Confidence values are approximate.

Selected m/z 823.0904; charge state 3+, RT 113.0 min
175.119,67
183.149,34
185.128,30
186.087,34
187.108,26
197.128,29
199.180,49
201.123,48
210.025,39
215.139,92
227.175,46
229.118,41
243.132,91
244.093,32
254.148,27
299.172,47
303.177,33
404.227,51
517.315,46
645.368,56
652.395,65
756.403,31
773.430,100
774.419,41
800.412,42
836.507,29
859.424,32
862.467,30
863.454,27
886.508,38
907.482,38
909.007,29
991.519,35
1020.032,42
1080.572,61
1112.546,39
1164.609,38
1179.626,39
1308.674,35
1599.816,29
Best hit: LEGQGPATLYQEVDEAIHQLVR isolated at M+1
Posterior probability: 0.90
Runners-up: none close
Mods: none; Theoretical neutral mass: 2465.2551 Da; Bond coverage: 11 of 21; Residues the ladder does not order: L1-E2, G3-Q4, P6-A7, T8-L9, Y10-Q11, D14-E15, A16-I17, H18-V21
Identified fragments:
- y1, 175.119
- y5, 652.395
- y7, 836.507
- y9, 1080.572
- y10, 1179.626
- y11, 1308.674
- y13, 1599.816
- y13²⁺, 800.412
- y15²⁺, 907.482
- y17²⁺, 991.519
- y18²⁺, 1020.032
- b2, 243.132
- a2, 215.139

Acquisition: The biological material was derived from Homo sapiens. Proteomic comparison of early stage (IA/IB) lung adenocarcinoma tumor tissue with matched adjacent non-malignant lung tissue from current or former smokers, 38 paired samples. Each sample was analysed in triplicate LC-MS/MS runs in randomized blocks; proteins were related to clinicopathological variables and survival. The sample: material: lung tissue; clinical group: lung adenocarcinoma tumor; method: nanoLC-MS/MS, Q Exactive Plus, data-dependent, label-free. Digestion of the proteins employed trypsin. Fragmentation = HCD.